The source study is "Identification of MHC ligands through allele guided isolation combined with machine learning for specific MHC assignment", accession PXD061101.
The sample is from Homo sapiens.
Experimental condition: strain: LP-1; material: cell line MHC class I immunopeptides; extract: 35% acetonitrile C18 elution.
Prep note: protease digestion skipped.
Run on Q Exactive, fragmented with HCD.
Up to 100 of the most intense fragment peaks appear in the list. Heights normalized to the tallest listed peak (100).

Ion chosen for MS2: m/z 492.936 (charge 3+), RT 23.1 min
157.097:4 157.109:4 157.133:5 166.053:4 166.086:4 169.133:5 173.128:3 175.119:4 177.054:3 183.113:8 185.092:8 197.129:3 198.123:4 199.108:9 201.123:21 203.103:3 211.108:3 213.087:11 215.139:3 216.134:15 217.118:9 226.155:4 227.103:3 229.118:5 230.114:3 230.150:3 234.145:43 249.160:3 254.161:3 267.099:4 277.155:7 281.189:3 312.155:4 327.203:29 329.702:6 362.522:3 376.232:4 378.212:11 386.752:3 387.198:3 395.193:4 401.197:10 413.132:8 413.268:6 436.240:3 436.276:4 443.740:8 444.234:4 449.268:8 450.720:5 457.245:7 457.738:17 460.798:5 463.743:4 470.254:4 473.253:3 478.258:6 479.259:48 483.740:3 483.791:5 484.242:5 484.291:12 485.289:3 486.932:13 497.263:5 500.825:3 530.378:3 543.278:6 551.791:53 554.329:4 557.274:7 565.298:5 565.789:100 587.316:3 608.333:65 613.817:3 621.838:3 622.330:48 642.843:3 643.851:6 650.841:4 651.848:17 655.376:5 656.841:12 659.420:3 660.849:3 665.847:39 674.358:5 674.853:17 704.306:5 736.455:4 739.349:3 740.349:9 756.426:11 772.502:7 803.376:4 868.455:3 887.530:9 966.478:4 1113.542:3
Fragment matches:
| m/z | ion |
|---|---|
| 565.789 | b(10)^2+ |
| 622.330 | b(11)^2+ |
| 234.145 | y(2) |
| 665.847 | b(12)^2+ |
| 651.848 | y(12)-18^2+ |
| 216.134 | y(2)-18 |
| 486.932 | parent-18^3+ |
| 484.291 | b(4) |
| 656.841 | b(12)-18^2+ |
| 378.212 | b(6)^2+ |
| 217.118 | y(2)-17 |
| 557.274 | b(10)-17^2+ |
| 497.263 | y(9)^2+ |
| 463.743 | b(8)^2+ |
| 966.478 | b(9)-17 |
| 660.849 | y(12)^2+ |
| 483.740 | b(9)-17^2+ |
| 1113.542 | b(10)-17 |
| 613.817 | b(11)-17^2+ |
Match: RVLDRDGNGFISK, very high, 99%
Mods: none
Molecular formula: C63H105N21O20
Calculated monoisotopic mass: 1475.7845 Da
Explained intensity: 37%
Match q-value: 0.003
Source protein: Calcium-binding protein 8 (CALN1, Q9BXU9)
Protein's organism: Homo sapiens
Order not fixed by the main ion series: V2-D4, R5-D6, G7-N8, G9-F10